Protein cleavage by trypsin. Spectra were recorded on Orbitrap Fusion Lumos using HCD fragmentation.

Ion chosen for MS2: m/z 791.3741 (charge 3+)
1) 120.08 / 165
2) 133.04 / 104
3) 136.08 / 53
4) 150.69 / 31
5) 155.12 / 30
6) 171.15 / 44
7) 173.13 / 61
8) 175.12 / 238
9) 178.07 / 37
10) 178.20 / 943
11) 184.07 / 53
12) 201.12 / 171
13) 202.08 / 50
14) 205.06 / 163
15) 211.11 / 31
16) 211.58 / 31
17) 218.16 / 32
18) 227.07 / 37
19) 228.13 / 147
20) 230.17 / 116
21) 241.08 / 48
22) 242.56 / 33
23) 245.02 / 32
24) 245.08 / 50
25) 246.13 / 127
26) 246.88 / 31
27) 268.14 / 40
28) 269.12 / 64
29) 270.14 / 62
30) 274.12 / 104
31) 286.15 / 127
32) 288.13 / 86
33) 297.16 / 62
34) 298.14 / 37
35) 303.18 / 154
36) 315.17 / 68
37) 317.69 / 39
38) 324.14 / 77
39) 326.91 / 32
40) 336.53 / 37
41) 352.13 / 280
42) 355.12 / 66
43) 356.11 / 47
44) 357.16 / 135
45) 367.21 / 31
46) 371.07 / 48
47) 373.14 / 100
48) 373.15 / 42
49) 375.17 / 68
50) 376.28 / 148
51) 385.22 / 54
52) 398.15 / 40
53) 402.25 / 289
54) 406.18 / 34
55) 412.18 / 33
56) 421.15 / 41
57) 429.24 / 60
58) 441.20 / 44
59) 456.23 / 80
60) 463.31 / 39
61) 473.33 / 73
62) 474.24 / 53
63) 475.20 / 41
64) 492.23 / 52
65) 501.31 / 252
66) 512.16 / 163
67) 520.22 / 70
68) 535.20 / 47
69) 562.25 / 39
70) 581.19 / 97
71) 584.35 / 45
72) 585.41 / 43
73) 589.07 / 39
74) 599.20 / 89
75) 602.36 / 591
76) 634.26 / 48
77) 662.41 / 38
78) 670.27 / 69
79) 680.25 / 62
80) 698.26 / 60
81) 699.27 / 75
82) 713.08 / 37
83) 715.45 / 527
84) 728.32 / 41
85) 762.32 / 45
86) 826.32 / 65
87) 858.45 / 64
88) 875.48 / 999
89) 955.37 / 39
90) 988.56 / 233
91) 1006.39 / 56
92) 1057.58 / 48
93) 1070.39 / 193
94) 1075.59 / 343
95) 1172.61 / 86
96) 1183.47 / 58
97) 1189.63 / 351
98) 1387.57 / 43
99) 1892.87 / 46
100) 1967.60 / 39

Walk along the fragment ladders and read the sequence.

At charge 3+, a precursor m/z of 791.3741 gives a neutral mass of 2371.100 Da.

Starting from water plus a proton (19.018), the y series reads from the C-terminus:
y1 175.12: +156.10 = R
y2 303.18: +128.06 = Q
y3 402.25: +99.07 = V
y4 501.31: +99.06 = V
y5 602.36: +101.05 = T
y6 715.45: +113.09 = L/I
y7 875.48: +160.03 = C(+57.02)
y8 988.56: +113.08 = L/I
y9 1075.59: +87.03 = S
y10 1189.63: +114.04 = N
Mass difference, last y ion to MH+: 1182.48 = residues left unassigned

b series read N-terminus first; origin at a proton (1.007):
b2 205.06: +204.05 = a gap that may be G + M(+15.99) (this step gives no order)
b3 352.13: +147.07 = F
b4 512.16: +160.03 = C(+57.02)
b5 599.20: +87.04 = S
b6 698.26: +99.06 = V
b7 826.32: +128.06 = Q
b8 955.37: +129.05 = E
b9 1070.39: +115.02 = D
b10 1183.47: +113.08 = L/I

Combined: <gap 204.05>FC[+57.0215]SVQEDLNSLC[+57.0215]LTVVQR. These steps give only the mass of each gap. L = Leu or Ile.

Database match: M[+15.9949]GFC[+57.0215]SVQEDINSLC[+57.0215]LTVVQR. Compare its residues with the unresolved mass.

204.05 = M[+15.9949]G (calculated 204.057)
Whole peptide: calculated 2371.097 Da, measured 2371.100.

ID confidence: 99%
Matched peaks:
  875.48 y7
  602.36 y5
  715.45 y6
  1189.63 y10
  1075.59 y9
  402.25 y3
  352.13 b3
  501.31 y4
  175.12 y1
  988.56 y8
  1070.39 b9
  201.12 internal SL
  120.08 imm(F)
  205.06 b2
  512.16 b4
  303.18 y2
  228.13 internal VQ
  357.16 internal C[+57.0215]LT-H2O
  286.15 y2-NH3
  246.13 internal LC[+57.0215]-CO
  274.12 internal LC[+57.0215]
  133.04 imm(C(cam))
  373.14 internal QED
  581.19 b5-H2O
  599.20 b5
  1172.61 y10-NH3
  288.13 b3-CH4SO
  324.14 a3
  670.27 a6
  375.17 internal C[+57.0215]LT
  315.17 internal SVQ
  355.12 internal QED-H2O
  826.32 b7
  858.45 y7-NH3
  297.16 internal SVQ-H2O
  680.25 b6-H2O
  173.13 internal SL-CO
  429.24 y7-H2O²⁺
  698.26 b6
  1183.47 b10
  1006.39 b9-CH4SO
  385.22 y3-NH3
  474.24 internal SLC[+57.0215]L
  184.07 internal NS-H2O
  202.08 internal NS
  245.08 internal ED
  634.26 b6-CH4SO
  1057.58 y9-H2O
  535.20 b5-CH4SO
  762.32 b7-CH4SO
  584.35 y5-H2O
  475.20 internal C[+57.0215]SVQ
  955.37 b8
  227.07 internal ED-H2O